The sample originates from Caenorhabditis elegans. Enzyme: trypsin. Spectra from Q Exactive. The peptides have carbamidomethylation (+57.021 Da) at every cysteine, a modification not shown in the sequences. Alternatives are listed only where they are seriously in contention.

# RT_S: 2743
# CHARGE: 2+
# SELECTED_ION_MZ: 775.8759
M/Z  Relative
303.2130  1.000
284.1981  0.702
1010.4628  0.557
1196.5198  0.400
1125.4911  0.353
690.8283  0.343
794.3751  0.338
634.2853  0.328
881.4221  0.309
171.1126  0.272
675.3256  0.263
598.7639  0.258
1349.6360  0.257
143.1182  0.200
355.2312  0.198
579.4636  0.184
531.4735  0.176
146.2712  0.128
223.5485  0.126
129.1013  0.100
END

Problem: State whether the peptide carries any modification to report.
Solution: No.

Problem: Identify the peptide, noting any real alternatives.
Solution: GILAADESTGSMDKR, high, 99%

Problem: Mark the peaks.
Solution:
303.21: y2
794.38: y7
881.42: y8
1010.46: y9
1125.49: y10
1196.52: y11
598.76: y11++
634.29: y12++
690.83: y13++
171.11: b2
284.20: b3
355.23: b4
675.33: y6-H2O
143.12: a2

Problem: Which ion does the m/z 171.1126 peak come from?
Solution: The signal at m/z 171.1126 is annotated b2: the first 2 residues (GI), charge 1+.

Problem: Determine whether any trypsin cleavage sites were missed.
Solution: 1, namely after K14.

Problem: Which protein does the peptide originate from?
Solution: Fructose-bisphosphate aldolase 1 (aldo-1, P54216), residues 29 to 43.